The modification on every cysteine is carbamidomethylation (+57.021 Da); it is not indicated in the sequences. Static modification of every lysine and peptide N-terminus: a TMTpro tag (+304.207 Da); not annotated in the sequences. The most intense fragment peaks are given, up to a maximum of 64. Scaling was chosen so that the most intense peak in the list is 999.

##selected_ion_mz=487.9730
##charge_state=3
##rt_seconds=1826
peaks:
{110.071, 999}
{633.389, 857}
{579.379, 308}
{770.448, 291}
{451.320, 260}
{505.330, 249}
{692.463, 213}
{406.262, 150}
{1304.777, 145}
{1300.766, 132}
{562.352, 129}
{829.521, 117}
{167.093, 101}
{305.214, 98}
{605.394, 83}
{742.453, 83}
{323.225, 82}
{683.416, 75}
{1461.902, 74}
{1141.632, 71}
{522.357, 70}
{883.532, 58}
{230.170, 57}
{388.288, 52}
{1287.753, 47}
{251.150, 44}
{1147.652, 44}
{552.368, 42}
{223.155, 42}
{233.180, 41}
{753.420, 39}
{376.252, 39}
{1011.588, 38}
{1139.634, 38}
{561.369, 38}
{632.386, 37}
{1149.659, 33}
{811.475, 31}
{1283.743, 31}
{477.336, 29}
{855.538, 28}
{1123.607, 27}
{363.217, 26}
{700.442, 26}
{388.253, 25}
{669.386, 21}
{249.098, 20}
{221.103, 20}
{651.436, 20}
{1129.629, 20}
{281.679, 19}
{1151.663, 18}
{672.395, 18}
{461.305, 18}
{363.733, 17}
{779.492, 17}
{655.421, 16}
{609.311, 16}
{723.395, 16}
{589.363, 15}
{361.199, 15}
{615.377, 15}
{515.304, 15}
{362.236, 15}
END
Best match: TVQHLQK
Confidence: 99%
Bond coverage: 6 of 6
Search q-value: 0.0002
Species: Rattus norvegicus
Observed mass: 1460.897 Da
Order taken from the database: none
Labelled peaks:
y1: 451.320
y2: 579.379
y3: 692.463
y4: 829.521
b1: 406.262
b2: 505.330
b3: 633.389
b4: 770.448
b5: 883.532
b6: 1011.588
y2-H2O: 561.369
y2-NH3: 562.352
y2-NH3^2: 281.679
b3-H2O: 615.377
b4-NH3: 753.420
a2: 477.336
a3: 605.394
a4: 742.453
a5: 855.538
precursor: 1461.902
int(HL-CO): 223.155
int(HL): 251.150
H immonium: 110.071
intact tag: 305.214

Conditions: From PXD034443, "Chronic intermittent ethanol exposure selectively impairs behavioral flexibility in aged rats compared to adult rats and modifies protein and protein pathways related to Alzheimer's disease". Sample: Rattus norvegicus. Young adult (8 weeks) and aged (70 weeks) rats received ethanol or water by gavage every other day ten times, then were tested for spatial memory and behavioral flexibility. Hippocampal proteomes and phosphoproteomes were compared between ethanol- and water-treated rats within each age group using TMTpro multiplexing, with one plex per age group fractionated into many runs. Recorded for this sample: material: hippocampus; time: aged (70 weeks old at start); tmt mix: ethanol gavage and water gavage rats; fraction: 10. Peptides were produced with trypsin as the protease. Note that the instrument was Q Exactive HF.